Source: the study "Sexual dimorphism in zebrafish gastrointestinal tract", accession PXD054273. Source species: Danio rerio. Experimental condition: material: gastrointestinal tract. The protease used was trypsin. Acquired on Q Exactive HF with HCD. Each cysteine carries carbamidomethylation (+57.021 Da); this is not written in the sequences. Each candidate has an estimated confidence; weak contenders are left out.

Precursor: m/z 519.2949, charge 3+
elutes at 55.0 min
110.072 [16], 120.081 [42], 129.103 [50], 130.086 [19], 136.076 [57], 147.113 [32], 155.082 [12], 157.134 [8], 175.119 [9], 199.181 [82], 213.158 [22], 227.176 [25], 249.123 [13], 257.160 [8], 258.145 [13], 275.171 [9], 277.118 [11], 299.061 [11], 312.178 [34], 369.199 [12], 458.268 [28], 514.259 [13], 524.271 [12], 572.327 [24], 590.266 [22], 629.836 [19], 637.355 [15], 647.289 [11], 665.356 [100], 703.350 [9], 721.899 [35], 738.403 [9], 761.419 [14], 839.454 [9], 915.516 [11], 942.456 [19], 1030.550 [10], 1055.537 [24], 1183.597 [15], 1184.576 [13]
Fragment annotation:
147.113	y1
275.171	y2
915.516	y7
458.268	y7^2
1030.550	y8
572.327	y9^2
629.836	y10^2
665.356	y11^2
721.899	y12^2
227.176	b2
129.103	y1-18
130.086	y1-17
257.160	y2-18
258.145	y2-17
199.181	a2
514.259	int. DIRE
Best match: ILADIDIREEIQK (confidence 99%)
Molecular formula: C68H118N18O23
Precursor mass error: +0.7 ppm
Backbone bonds with an ion: 8 of 12
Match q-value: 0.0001
Protein's organism: Danio rerio
Stretches of unproven order: I7-I11